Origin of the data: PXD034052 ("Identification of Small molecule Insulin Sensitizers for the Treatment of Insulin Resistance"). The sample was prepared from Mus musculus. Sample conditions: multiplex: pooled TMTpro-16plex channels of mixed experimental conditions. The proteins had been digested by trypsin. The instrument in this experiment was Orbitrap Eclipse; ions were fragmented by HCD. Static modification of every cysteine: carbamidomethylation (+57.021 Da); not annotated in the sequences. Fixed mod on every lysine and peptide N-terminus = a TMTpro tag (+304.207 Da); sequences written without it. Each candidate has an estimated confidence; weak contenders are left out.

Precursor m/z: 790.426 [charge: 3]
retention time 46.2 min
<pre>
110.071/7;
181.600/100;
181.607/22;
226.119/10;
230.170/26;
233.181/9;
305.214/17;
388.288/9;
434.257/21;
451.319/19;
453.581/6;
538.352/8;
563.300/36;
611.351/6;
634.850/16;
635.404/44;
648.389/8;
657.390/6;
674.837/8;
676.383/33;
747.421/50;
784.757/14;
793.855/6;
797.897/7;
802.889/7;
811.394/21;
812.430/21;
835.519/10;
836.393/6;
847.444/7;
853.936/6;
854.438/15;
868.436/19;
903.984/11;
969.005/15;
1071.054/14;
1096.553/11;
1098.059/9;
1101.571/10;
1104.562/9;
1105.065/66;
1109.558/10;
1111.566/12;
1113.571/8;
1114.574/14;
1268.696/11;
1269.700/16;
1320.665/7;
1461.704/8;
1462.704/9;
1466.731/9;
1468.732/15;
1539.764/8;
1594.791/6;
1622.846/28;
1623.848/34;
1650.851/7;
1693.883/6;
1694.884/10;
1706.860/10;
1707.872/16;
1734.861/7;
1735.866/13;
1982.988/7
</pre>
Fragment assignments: none made
Ranked matches: no reliable match
Observed mass: 2368.256 Da